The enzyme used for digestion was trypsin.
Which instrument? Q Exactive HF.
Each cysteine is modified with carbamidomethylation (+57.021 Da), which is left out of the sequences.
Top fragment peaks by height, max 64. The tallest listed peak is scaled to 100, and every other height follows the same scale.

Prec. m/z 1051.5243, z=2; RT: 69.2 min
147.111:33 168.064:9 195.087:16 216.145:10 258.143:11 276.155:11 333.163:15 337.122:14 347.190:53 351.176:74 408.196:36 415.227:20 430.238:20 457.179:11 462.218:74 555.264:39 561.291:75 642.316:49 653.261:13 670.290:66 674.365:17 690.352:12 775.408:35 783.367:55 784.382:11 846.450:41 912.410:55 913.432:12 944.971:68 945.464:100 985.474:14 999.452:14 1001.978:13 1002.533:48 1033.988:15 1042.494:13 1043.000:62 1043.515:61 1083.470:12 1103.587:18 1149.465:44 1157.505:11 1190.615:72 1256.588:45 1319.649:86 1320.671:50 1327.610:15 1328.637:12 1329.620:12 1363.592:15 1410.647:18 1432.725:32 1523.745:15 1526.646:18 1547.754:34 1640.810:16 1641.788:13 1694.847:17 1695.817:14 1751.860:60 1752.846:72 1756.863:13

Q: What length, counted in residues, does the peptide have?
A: 20 residues in total.

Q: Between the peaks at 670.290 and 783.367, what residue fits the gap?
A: The two peaks differ by 113.077; this matches leucine or isoleucine (L/I), residue mass 113.084.

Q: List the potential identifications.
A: VNHGFDIESTGVATIVDAEK (0.99)

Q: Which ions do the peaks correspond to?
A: 945.464 = y18++ isotope, 1319.649 = y13, 561.291 = y5, 462.218 = y4, 351.176 = b3, 1190.615 = y12, 944.971 = y18++, 670.290 = b6, 1043.000 = precursor-NH3++, 1751.860 = y17, 912.410 = b8, 783.367 = b7, 347.190 = y3, 1002.533 = y10, 1256.588 = b12, 846.450 = y8, 555.264 = b5, 408.196 = b4, 775.408 = y7, 1547.754 = y15, 147.111 = y1, 1432.725 = y14, 1103.587 = y11, 1410.647 = b14-H2O, 1694.847 = y16, 674.365 = y6, 1640.810 = b16, 195.087 = internal HG, 1523.745 = b15-H2O, 1327.610 = b13, 333.163 = b3-H2O, 999.452 = b9, 653.261 = b6-NH3, 1001.978 = y19++, 1042.494 = precursor-H2O++, 1083.470 = b10-NH3, 276.155 = y2, 258.143 = y2-H2O, 457.179 = internal HGFD, 1157.505 = b11

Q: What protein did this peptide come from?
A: T-complex protein 1 subunit theta (100116313, A0A7M7J578), residues 481 to 500.

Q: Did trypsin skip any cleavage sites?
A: No missed sites.